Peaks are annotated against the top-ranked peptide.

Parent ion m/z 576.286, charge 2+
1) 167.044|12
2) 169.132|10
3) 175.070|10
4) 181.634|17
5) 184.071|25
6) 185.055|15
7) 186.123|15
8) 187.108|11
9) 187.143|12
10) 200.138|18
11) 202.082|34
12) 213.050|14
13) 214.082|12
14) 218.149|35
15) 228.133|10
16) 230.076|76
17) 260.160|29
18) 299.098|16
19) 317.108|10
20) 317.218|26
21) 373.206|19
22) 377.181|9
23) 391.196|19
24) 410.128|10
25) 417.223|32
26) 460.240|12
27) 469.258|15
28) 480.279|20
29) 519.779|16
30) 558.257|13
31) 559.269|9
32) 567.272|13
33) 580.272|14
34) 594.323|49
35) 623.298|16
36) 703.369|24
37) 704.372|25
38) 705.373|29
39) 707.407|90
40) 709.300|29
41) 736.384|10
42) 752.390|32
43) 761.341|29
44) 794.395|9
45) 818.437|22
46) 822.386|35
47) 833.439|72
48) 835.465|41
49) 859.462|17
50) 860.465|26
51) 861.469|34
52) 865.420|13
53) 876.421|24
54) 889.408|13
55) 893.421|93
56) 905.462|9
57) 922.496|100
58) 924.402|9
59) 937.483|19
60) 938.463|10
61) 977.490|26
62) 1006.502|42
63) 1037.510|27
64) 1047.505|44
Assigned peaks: 218.149 y2; 317.218 y3; 480.279 y4; 594.323 y5; 707.407 y6; 835.465 y7; 922.496 y8; 230.076 b2; 317.108 b3; 200.138 y2-H2O; 818.437 y7-NH3; 905.462 y8-NH3; 213.050 b2-NH3; 299.098 b3-H2O; 202.082 a2; 377.181 NYV internal; 391.196 LNY internal
Best match: NDSQLNYVAK, 99%
Mods: none; Formula: C49H78N14O18; Protein match: Vacuolar protein sorting-associated protein 27 (VPS27, P40343); Residues: 127-136; Stretches of unproven order: N1-D2, A9-K10

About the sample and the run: The biological source of the sample is Saccharomyces cerevisiae. Conditions of this sample: strain: BY4741; material: isolated vacuoles; genotype: vps35 deletion; time: stationary phase. The protease here was trypsin. Setup: Orbitrap Eclipse, HCD.